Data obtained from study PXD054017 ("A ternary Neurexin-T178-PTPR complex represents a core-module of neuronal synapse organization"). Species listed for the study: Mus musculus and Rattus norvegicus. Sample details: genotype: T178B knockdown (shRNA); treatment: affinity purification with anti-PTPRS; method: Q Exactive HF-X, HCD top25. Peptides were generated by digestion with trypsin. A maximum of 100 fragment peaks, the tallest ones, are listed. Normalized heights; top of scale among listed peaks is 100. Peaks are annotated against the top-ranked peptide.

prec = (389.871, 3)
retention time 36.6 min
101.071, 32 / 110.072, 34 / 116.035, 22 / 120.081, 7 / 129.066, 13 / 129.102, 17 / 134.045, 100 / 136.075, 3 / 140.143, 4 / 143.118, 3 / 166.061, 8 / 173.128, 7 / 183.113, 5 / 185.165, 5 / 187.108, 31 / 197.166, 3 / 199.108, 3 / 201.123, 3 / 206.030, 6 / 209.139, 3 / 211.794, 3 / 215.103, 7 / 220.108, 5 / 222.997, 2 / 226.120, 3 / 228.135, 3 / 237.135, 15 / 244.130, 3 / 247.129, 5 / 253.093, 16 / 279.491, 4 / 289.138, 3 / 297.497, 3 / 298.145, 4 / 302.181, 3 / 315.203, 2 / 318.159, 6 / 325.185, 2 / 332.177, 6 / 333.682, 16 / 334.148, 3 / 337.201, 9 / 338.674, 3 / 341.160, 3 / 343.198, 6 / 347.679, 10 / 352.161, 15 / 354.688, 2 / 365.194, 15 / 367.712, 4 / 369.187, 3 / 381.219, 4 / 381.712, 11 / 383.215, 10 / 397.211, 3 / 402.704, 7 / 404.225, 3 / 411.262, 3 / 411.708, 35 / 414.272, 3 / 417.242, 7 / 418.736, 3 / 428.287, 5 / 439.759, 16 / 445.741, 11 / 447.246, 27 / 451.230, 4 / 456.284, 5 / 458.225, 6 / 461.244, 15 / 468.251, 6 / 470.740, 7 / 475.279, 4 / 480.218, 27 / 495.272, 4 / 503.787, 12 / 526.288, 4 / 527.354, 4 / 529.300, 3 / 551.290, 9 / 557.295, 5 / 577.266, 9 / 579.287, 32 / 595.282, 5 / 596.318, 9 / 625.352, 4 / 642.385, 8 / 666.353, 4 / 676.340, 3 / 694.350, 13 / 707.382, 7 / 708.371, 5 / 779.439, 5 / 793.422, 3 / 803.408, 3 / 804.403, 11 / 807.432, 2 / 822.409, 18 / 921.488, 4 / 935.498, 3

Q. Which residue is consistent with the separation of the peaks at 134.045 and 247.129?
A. Between the peaks lies a gap of 113.084, matching leucine or isoleucine (L/I), for which the residue mass is 113.084.

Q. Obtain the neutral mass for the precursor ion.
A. The calculation (m/z − 1.00728) × 3 returns 1166.591 Da.

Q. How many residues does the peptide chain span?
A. Peptide length = 11 residues.

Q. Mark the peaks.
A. y1 +D at 134.045 | y2 +L at 247.129 | y7 at 803.408 | y8(2+) +H at 470.740 | b2 +GA at 129.066 | b3 +V at 228.135 | b4 +H at 365.194 | b5 +D at 480.218 | b6 +V at 579.287 | b7 +K at 707.382 | b8 +D at 822.409 | b8(2+) at 411.708 | b9 +V at 921.488 | b9(2+) at 461.244 | y1-H2O at 116.035 | b8-H2O at 804.403 | b8-H2O(2+) at 402.704 | a2 at 101.071 | a4 at 337.201 | a6 at 551.290 | internal-DV-CO at 187.108 | internal-VH-CO at 209.139 | internal-DV at 215.103 | internal-VH at 237.135 | internal-KD at 244.130 | internal-HD at 253.093 | internal-DVK at 343.198 | internal-VHD at 352.161 | internal-VHDV at 451.230 | internal-KDVL at 456.284 | internal-DVKD at 458.225 | imm. H at 110.072

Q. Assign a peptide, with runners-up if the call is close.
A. GAVHDVKDVLD 0.99

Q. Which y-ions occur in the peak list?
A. y1, y2, y7 and y8.